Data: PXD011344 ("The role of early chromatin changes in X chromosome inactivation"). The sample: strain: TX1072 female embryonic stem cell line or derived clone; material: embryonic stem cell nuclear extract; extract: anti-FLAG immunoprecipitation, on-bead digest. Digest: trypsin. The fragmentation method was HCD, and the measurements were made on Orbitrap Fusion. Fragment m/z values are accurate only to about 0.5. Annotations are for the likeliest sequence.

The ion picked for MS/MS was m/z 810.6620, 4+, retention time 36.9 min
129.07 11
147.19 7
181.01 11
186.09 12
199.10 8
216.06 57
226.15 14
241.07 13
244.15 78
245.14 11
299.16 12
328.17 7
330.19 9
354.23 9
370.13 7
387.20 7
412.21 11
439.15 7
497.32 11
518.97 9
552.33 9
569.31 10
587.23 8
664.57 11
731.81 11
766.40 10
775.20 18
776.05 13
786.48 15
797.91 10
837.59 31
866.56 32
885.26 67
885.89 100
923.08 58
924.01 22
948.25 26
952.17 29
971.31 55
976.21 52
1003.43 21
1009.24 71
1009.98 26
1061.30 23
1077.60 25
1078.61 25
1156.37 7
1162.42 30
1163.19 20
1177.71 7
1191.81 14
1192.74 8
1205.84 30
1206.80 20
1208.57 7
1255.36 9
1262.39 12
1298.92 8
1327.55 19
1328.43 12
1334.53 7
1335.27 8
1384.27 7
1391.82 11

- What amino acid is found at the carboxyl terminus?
  Lysine, symbol K.

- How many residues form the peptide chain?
  It contains 33 residues.

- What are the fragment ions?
  147.19 → y1 +K
244.15 → y2 +P
497.32 → y5 +PGV
786.48 → y8 +TST
518.97 → y10++ +HI
664.57 → y13++ +GPH
976.21 → y19++
1061.30 → y21++ +AV
1162.42 → y23++ +MA
1255.36 → y25++ +SV
837.59 → y25+++
1298.92 → y26++ +S
866.56 → y26+++
885.26 → y27+++ +G
923.08 → y28+++ +L
952.17 → y29+++ +S
971.31 → y30+++ +G
1009.24 → y31+++ +N
216.06 → b2 +SQ
330.19 → b3 +N
387.20 → b4 +G
587.23 → b6 +SL
129.07 → y1-H2O
226.15 → y2-H2O
199.10 → b2-NH3
370.13 → b4-NH3
569.31 → b6-H2O
775.20 → y23+++ or b24-H2O+++
1327.55 → y13 or y27++

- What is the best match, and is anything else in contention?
  #1 SQNGSLGSSVMAAVGPPRSEGPHHITSTPGVPK [99%]

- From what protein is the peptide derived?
  Signal-induced proliferation-associated 1-like protein 1 (Sipa1l1, Q8C0T5), residues 41 to 73.

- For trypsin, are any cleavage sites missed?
  Number missed: 1, directly after R18.

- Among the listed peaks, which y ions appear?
  y1, y2, y5, y8, y10, y13, y19, y21, y23, y25, y26, y27, y28, y29, y30 and y31.